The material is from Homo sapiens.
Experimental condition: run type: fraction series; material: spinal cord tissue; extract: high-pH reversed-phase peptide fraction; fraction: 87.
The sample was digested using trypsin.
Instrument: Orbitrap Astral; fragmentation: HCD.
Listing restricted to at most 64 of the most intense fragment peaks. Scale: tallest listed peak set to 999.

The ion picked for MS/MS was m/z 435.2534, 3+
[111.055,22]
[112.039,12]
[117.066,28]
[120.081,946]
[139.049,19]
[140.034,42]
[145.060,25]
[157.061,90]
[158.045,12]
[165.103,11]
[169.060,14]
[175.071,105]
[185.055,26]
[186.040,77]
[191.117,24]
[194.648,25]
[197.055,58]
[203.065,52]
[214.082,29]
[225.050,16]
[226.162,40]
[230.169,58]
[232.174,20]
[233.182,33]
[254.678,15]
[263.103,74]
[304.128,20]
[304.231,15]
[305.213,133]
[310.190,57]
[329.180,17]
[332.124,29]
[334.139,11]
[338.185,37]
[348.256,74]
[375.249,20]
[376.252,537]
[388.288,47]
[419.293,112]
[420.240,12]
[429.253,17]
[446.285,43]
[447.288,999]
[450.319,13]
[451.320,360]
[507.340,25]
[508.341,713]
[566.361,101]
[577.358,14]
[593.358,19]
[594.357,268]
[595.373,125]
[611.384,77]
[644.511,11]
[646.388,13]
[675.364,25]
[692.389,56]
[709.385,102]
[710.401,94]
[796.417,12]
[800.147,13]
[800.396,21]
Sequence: (tmtpro)-AAFN(deam)SGK(tmtpro) (99%)
Modifications: a TMTpro tag on the N-terminus, deamidation on N4 and a TMTpro tag on K7 | Chemical formula: C46[13C]14H96N10[15N]4O17 | Share of listed intensity explained: 82% | Cleavages seen: 6 of 6 | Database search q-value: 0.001 | Species: Homo sapiens | Observed mass: 1302.738 Da | Order not fixed by the main ion series: none
Marked peaks:
[111.055,22] unknown
[112.039,12] unknown
[117.066,28] int(SG-CO)
[120.081,946] imm F
[139.049,19] unknown
[140.034,42] unknown
[145.060,25] int(SG)
[157.061,90] unknown
[158.045,12] unknown
[165.103,11] unknown
[169.060,14] unknown
[175.071,105] int(N(deam)S-CO)
[185.055,26] int(N(deam)S-H2O)
[186.040,77] unknown
[191.117,24] unknown
[194.648,25] unknown
[197.055,58] unknown
[203.065,52] int(N(deam)S)
[214.082,29] unknown
[225.050,16] unknown
[226.162,40] y1^2
[230.169,58] unknown
[232.174,20] unknown
[233.182,33] unknown
[254.678,15] y2^2
[263.103,74] int(FN(deam))
[304.128,20] unknown
[304.231,15] unknown
[305.213,133] tag ion
[310.190,57] unknown
[329.180,17] unknown
[332.124,29] unknown
[334.139,11] int(AFN(deam))
[338.185,37] unknown
[348.256,74] a1
[375.249,20] unknown
[376.252,537] b1
[388.288,47] unknown
[419.293,112] a2
[420.240,12] unknown
[429.253,17] precursor-H2O^3
[446.285,43] unknown
[447.288,999] b2
[450.319,13] unknown
[451.320,360] y1
[507.340,25] unknown
[508.341,713] y2
[566.361,101] a3
[577.358,14] y3-H2O
[593.358,19] unknown
[594.357,268] b3
[595.373,125] y3
[611.384,77] unknown
[644.511,11] unknown
[646.388,13] unknown
[675.364,25] unknown
[692.389,56] y4-H2O
[709.385,102] b4
[710.401,94] y4
[796.417,12] b5
[800.147,13] unknown
[800.396,21] unknown